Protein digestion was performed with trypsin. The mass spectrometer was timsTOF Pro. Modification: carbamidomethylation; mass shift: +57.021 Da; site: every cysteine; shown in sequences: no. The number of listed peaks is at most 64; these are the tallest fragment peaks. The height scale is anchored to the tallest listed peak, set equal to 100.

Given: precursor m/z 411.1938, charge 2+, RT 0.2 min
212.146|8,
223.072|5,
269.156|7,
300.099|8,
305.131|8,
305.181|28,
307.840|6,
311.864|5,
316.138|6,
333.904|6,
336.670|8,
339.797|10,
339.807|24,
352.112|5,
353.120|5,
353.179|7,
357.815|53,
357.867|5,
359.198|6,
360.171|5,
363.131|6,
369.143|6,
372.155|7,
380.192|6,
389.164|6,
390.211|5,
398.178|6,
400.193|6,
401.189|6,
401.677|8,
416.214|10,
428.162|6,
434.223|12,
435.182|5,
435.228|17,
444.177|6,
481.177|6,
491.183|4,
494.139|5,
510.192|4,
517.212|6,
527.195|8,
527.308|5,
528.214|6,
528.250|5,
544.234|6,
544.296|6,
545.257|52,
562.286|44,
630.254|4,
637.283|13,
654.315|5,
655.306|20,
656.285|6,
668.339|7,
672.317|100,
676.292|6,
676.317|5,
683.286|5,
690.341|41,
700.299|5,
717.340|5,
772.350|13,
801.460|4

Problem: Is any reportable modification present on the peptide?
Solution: None to report.

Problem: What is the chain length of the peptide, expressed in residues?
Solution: The peptide has 7 residues.

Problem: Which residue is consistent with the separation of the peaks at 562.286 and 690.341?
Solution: Peak-to-peak difference 128.055; matches glutamine (Q), residue mass 128.059.

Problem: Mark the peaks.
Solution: 305.181 is y3 +GTK; 434.223 is y4 +E; 562.286 is y5 +Q; 690.341 is y6 +Q; 517.212 is b4; 416.214 is y4-H2O; 545.257 is y5-NH3; 336.670 is y6-H2O²⁺; 360.171 is a3

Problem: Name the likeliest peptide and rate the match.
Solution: {"MQQEGTK": "high"}